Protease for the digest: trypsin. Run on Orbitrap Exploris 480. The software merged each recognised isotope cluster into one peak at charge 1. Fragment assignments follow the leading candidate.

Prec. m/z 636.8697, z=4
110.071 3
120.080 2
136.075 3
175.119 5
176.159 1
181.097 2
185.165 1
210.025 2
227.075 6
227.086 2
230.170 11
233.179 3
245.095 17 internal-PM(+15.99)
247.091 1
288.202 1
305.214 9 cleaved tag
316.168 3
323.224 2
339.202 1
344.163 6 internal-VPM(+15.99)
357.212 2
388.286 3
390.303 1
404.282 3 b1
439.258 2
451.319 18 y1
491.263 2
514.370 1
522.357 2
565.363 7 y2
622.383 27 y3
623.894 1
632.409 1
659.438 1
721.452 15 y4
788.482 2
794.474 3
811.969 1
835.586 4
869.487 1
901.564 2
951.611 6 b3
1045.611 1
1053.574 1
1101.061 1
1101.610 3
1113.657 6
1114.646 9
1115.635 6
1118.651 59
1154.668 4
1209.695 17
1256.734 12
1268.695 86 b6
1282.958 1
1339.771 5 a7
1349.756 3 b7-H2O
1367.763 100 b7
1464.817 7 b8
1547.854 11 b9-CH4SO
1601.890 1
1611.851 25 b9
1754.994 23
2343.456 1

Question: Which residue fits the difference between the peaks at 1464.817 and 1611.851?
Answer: The match is methionine (M) with oxidation: gap 147.034, residue mass 147.035.

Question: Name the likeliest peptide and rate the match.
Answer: (+304.21)-VK(+304.21)DSDDVPM(+15.99)VLVGNK(+304.21)
Confidence: confident
Also possible: none in contention

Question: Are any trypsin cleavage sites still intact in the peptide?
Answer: The sequence shows 1: after K2.